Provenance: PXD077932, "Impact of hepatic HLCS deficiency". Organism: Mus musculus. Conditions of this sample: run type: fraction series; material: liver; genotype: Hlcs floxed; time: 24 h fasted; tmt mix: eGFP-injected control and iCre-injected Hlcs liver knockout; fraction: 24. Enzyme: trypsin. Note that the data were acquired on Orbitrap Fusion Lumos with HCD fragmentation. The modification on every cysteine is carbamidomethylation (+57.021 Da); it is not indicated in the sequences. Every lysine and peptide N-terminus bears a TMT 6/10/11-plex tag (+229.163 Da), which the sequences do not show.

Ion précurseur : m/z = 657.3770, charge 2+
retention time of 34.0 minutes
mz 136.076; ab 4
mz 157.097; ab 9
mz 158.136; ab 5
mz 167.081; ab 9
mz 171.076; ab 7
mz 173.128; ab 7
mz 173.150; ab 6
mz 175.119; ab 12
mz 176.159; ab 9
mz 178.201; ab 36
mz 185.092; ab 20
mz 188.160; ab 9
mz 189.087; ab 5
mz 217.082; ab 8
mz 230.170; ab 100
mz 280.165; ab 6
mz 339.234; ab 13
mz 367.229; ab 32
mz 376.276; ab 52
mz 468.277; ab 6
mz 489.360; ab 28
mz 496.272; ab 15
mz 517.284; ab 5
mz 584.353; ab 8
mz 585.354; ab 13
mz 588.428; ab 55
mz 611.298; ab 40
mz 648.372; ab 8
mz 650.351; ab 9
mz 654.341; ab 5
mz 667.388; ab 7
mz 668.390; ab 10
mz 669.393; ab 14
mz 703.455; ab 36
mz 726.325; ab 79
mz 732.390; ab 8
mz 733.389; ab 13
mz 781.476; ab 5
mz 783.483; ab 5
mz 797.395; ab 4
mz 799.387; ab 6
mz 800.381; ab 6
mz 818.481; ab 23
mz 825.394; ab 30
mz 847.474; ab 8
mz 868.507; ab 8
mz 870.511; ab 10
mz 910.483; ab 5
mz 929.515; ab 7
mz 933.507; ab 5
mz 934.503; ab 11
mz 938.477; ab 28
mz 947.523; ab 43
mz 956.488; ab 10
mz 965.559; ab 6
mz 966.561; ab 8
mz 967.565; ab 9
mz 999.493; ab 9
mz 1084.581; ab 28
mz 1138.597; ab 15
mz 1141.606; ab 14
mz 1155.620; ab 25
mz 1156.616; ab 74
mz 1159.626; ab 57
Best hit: HEDDVLK [0.99]
Chemical formula: C52[13C]8H98N12[15N]2O18
Monoisotopic mass: 1312.7393 Da
Intensity explained: 52%
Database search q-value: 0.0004
Interpreted peaks:
230.170,whole tag
726.325,b4
588.428,y3
376.276,y1
947.523,y6
611.298,b3
703.455,y4
367.229,b1
825.394,b5
938.477,b6
489.360,y2
818.481,y5
496.272,b2
339.234,a1
648.372,p-H2O 2+
929.515,y6-H2O
468.277,a2
910.483,a6
797.395,a5